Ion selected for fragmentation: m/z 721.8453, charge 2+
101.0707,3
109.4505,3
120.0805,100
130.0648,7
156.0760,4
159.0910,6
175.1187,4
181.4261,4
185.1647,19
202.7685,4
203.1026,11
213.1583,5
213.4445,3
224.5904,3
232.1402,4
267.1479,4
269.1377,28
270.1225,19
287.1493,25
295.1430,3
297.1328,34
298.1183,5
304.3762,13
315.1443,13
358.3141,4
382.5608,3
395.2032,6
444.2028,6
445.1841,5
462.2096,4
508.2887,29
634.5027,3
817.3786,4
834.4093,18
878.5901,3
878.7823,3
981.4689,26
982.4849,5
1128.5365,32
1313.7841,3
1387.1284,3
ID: QWFFNPDIYGR
Confidence: secure, 99%
Molecular formula: C70H91N17O17
Intensity explained: 68%
Source protein: Uncharacterized protein (PCOR1329_LOCUS80114, A0ABN9XYV4)
Neutral mass: 1441.676 Da
Order not shown by the fragments: Q1-W2, N5-D7
Ion assignments:
101.0707,3 (a1)
109.4505,3 (unknown)
120.0805,100 (imm(F))
130.0648,7 (unknown)
156.0760,4 (unknown)
159.0910,6 (imm(W))
175.1187,4 (y1)
181.4261,4 (unknown)
185.1647,19 (unknown)
202.7685,4 (unknown)
203.1026,11 (unknown)
213.1583,5 (unknown)
213.4445,3 (unknown)
224.5904,3 (unknown)
232.1402,4 (y2)
267.1479,4 (internal-FF-28)
269.1377,28 (unknown)
270.1225,19 (unknown)
287.1493,25 (a2)
295.1430,3 (internal-FF)
297.1328,34 (b2-18)
298.1183,5 (b2-17)
304.3762,13 (unknown)
315.1443,13 (b2)
358.3141,4 (unknown)
382.5608,3 (unknown)
395.2032,6 (y3)
444.2028,6 (b3-18)
445.1841,5 (b3-17)
462.2096,4 (b3)
508.2887,29 (y4)
634.5027,3 (unknown)
817.3786,4 (y7-17)
834.4093,18 (y7)
878.5901,3 (unknown)
878.7823,3 (unknown)
981.4689,26 (y8)
982.4849,5 (unknown)
1128.5365,32 (y9)
1313.7841,3 (unknown)
1387.1284,3 (unknown)

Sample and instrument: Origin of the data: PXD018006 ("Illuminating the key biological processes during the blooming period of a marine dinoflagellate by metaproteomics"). Organism: Prorocentrum donghaiense. Experimental condition: material: cells (field phytoplankton); setting: coastal sea, dinoflagellate bloom area; extract: tryptic peptides, high-pH reversed-phase fraction. Proteolytic enzyme: trypsin. Fragmentation was carried out by HCD, with Q Exactive HF as the instrument.